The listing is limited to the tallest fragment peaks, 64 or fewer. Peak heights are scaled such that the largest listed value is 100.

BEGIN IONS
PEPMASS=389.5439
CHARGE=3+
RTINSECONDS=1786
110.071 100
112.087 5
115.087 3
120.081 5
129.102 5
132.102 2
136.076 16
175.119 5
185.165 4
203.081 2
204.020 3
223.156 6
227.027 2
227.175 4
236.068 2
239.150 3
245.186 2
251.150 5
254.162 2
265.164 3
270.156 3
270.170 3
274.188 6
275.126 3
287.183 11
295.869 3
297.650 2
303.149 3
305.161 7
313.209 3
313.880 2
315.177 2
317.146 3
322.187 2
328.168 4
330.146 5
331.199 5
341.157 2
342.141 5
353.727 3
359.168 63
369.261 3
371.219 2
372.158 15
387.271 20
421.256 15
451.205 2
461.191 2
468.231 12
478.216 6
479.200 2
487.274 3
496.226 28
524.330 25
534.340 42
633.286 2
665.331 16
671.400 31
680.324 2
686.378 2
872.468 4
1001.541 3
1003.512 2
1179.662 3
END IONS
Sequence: RSDHHLVRF - 99%
PTMs: none
Error: -0.5 ppm
Intensity explained: 63%
Protein match: PC-esterase domain-containing protein 1B (PCED1B, Q96HM7)
Location: 83-91
Organism: Homo sapiens
Residues the ladder does not order: R1-D3
Matched peaks:
110.071 → imm. H
359.168 → b3
534.340 → y4
671.400 → y5
496.226 → b4
421.256 → y3
468.231 → a4
305.161 → y2-NH3
223.156 → internal-HL-CO
478.216 → b4-H2O
120.081 → imm. F
251.150 → internal-HL
112.087 → imm. R-NH3
342.141 → b3-NH3
275.126 → internal-HH
1001.541 → b8
270.156 → y6^3
369.261 → internal-LVR
317.146 → b5^2
479.200 → b4-NH3
341.157 → b3-H2O
322.187 → y2
633.286 → b5

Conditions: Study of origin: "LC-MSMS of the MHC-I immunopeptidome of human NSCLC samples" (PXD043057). Sample source (organism): Homo sapiens. Sample conditions: material: lung tumor tissue; clinical group: non-small cell lung carcinoma; extract: MHC class I immunoprecipitation (W6/32), eluted peptides. Protease digestion: not performed. Recorded on orbitrap.